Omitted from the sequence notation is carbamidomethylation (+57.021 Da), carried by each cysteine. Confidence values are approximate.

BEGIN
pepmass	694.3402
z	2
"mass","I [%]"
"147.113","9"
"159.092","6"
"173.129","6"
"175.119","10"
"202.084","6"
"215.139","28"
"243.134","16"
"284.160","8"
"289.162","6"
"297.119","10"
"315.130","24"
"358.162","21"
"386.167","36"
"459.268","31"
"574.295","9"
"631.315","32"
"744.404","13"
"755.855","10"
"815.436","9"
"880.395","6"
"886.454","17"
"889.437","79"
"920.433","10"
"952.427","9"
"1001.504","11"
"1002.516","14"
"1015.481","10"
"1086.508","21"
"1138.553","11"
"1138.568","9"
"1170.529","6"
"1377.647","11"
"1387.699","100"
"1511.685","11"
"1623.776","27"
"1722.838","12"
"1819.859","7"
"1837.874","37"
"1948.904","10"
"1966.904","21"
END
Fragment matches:
y1 147.113
y8 1015.481
y9 1086.508
b3-H2O 284.160
Sequence: STLAEDYFQSVK (0.90)
PTMs: none | Calculated monoisotopic mass: 1386.6667 Da | Matched intensity: 7% | Cleavages seen: 3 of 11 | Protein: Large ribosomal subunit protein mL46 (SMACR_01994, A0A8S8ZJT4) | Residues: 355-366 | Order taken from the database: S1-L3, E5-V11

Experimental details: Origin (species): Sordaria macrospora. Recorded for this sample: material: mycelium; medium: biomalt maize medium (BMM), liquid; time: 3 days growth; extract: anti-TagRFP-T pulldown, in-gel tryptic digest. The protease here was trypsin. The peptides were measured on Q Exactive HF. Multiply charged fragments may be listed at their singly charged m/z, since the data were charge-deconvoluted.